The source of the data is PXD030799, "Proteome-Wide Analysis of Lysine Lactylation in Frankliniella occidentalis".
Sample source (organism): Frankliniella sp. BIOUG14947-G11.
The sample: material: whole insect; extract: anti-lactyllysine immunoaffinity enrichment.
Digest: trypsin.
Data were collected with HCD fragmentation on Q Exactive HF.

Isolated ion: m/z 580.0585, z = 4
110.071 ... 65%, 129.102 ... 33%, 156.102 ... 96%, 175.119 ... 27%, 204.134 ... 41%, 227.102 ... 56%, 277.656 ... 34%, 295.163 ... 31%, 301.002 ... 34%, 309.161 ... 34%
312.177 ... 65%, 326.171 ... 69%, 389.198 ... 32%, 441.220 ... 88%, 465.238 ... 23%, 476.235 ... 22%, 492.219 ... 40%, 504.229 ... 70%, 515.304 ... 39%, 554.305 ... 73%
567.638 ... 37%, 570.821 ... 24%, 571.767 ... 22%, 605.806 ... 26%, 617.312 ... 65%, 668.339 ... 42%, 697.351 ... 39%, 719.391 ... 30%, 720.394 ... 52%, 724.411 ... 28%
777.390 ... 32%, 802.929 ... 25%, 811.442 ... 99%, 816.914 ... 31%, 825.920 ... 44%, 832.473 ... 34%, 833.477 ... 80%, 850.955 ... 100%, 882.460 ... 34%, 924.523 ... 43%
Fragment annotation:
  110.071 H immonium
  175.119 y1
  277.656 y4^2
  309.161 b6^2
  312.177 y2
  326.171 int(IPD)
  441.220 y3
  465.238 b12^3
  476.235 a5
  504.229 b5
  554.305 y4
  567.638 y14^3
  617.312 b6
  697.351 b12^2
  720.394 y18^3
  724.411 y6
  777.390 int(PDLNHK[Lactyl])
  811.442 y7
  816.914 b15-18^2
  825.920 b15^2
  850.955 y14^2
  882.460 b16^2
  924.523 y8
Ranked matches:
- ASHAHIPDLNHK[Lactyl]ISGLIEHR: 85%
Modifications: lactylation on K12
Molecular formula: C101H161N33O30
Calculated monoisotopic mass: 2316.2087 Da
Intensity explained: 63%
Cleavages seen: 11 of 19
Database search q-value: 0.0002
Stretches of unproven order: A1-S2, H3-H5, P7-K12